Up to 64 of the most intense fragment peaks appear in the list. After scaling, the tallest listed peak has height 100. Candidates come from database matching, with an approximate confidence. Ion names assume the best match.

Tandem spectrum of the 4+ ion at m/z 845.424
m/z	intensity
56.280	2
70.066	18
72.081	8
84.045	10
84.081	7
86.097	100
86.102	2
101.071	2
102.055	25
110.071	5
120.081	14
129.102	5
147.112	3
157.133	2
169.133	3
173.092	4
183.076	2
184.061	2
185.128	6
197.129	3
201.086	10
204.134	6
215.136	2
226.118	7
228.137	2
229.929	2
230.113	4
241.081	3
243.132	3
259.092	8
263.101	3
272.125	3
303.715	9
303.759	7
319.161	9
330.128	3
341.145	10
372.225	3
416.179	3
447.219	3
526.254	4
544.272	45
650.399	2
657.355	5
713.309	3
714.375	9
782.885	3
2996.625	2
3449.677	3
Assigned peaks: 147.112: y1 | 204.134: y2 | 319.161: y3 | 447.219: y4 | 544.272: y5 | 657.355: y6 | 714.375: y7 | 129.102: y1-H2O | 157.133: internal AL-CO | 169.133: internal PV-CO | 173.092: internal EA-CO | 183.076: internal EA-H2O | 185.128: internal AL | 197.129: internal PV | 201.086: internal EA | 226.118: internal PQ | 241.081: internal EE-H2O | 243.132: internal EI | 259.092: internal EE | 263.101: internal FD | 272.125: internal AEA | 330.128: internal EEA | 341.145: internal PQD | 70.066: Imm-P | 72.081: Imm-V | 84.045: Imm-E-H2O | 84.081: Imm-K-NH3 | 86.097: Imm-L/I | 101.071: Imm-Q | 102.055: Imm-E | 110.071: Imm-H | 120.081: Imm-F
Sequence: KLGIHVASPVFDGASDDEIEEALAEAGLPQDGK
Conf.: 60%
Next best: n/a
Measured neutral mass: 3377.667 Da

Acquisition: The sample analysed here came from Fructobacillus tropaeoli. Cell-free extract separated by SEC (Superdex 200) with ICP-MS detection of Se; main peak collected, reduced (DTT), alkylated (iodoacetamide), trypsin digested on filter; nanoLC C18 90 min gradient, Q Exactive HF MS/MS. Digested with trypsin. Peptides were fragmented with HCD and the spectra were recorded on Q Exactive HF.